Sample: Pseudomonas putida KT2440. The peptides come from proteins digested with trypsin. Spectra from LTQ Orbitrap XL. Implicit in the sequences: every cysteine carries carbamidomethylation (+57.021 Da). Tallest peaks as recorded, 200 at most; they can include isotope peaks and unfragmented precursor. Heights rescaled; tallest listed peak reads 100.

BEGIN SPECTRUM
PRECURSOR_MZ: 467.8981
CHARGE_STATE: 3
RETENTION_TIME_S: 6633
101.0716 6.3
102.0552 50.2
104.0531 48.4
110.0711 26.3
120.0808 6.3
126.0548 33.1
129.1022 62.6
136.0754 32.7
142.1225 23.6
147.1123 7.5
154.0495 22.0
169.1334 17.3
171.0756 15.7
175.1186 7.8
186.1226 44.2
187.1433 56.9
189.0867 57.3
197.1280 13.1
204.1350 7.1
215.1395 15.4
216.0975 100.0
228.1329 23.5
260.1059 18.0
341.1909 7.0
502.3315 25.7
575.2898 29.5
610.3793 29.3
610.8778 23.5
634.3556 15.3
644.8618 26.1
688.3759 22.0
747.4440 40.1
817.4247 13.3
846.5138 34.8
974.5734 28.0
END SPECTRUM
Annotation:
y1+ +K	147.1123
y2+ +G	204.1350
y3+ +H	341.1909
y5+ +SF	575.2898
y6+ +L	688.3759
y7+ +E	817.4247
b2+ +MQ	260.1059
y1-H2O+	129.1022
y2-H2O+	186.1226
imm(Q)	101.0716
imm(E)	102.0552
imm(M)	104.0531
imm(H)	110.0711
imm(F)	120.0808
Likeliest peptide: MQEPVELSFHGK
Reliability: firm
Modified residues: none; Theoretical neutral mass: 1400.6758 Da; Matched intensity: 35%; Backbone bonds with an ion: 7 of 11; Protein match: Uncharacterized protein (PP_3709, Q88GL2); Location: 1-12; Organism: Pseudomonas putida; Residues whose order the peaks leave open: M1-Q2, E3-V5, S8-F9
Apparently also in the isolation window: ITNVQVIMKVEK/3 at m/z 467.94, with b2+ 215.1395, y5+ 634.3556, y6+ 747.4440, y7+ 846.5138, y8+ 974.5734